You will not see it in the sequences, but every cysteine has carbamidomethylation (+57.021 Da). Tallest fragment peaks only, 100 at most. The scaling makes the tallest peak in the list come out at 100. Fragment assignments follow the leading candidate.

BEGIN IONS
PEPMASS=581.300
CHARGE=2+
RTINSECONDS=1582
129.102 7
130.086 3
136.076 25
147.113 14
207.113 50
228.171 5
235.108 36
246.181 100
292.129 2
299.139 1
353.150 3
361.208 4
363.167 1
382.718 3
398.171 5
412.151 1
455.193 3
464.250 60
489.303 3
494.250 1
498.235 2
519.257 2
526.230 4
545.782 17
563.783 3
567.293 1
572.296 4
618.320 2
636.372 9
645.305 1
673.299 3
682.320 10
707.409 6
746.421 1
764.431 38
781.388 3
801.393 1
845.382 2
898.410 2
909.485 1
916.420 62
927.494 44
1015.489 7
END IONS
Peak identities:
147.113  y1 +K
246.181  y2 +V
361.208  y3 +D
489.303  y4 +K
636.372  y5 +F
707.409  y6 +A
764.431  y7 +G
382.718  y7^2
927.494  y8 +Y
464.250  y8^2
545.782  y9^2 +Y
235.108  b2 +AY
398.171  b3 +Y
455.193  b4 +G
526.230  b5 +A
673.299  b6 +F
801.393  b7 +K
916.420  b8 +D
1015.489  b9 +V
129.102  y1-H2O
130.086  y1-NH3
228.171  y2-H2O
746.421  y7-H2O
909.485  y8-H2O
898.410  b8-H2O
207.113  a2
498.235  a5
645.305  a6
572.296  prec-H2O^2
292.129  YGA internal
136.076  Imm-Y
Best hit: AYYGAFKDVK
Conf.: very strong
Elemental formula: C56H80N12O15
Monoisotopic mass: 1160.5866 Da
Explained intensity: 95%
Precursor neutral mass: 1160.585 Da
Order not fixed by the main ion series: none

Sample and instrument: The spectra were recorded with HCD fragmentation. Origin: chemical peptide synthesis.